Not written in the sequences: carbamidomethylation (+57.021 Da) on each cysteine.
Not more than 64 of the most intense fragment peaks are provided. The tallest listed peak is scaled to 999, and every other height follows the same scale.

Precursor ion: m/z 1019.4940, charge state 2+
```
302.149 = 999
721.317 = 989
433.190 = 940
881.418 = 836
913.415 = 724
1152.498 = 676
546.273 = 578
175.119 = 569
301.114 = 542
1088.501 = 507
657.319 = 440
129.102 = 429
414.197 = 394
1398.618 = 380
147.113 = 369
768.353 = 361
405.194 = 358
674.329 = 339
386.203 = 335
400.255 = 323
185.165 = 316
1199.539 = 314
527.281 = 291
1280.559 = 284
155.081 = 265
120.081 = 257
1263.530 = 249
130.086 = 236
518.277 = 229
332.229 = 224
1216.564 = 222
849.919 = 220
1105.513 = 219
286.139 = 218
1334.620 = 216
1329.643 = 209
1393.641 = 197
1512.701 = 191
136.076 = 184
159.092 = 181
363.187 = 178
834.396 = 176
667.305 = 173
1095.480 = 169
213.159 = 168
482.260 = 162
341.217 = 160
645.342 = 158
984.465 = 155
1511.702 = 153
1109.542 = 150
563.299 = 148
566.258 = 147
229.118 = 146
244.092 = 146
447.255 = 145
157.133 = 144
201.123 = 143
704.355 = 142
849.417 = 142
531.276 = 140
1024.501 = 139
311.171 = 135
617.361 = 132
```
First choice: GENILICEDIITTGGSAM[+15.9949]K
ID confidence: 99%
Also possible: none
Mods: oxidation on M18
Elemental formula: C84H144N22O32S2
Monoisotopic mass: 2036.9758 Da
Cleavages seen: 9 of 18
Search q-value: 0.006
Observed mass: 2036.973 Da
Stretches of unproven order: G1-N3, C7-E8, D9-I11, G14-M18
Peak labels: 129.102 y1-H2O, 130.086 y1-NH3, 147.113 y1, 301.114 b3, 341.217 int(NIL), 386.203 a4, 414.197 b4, 527.281 b5, 546.273 y11-H2O++, 566.258 y6, 667.305 y7, 704.355 y8-CH4SO, 768.353 y8, 1109.542 y11, 1334.620 y13-CH4SO, 1398.618 y13, 1511.702 y14, 1512.701 y14 isotope

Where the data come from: Digest: trypsin.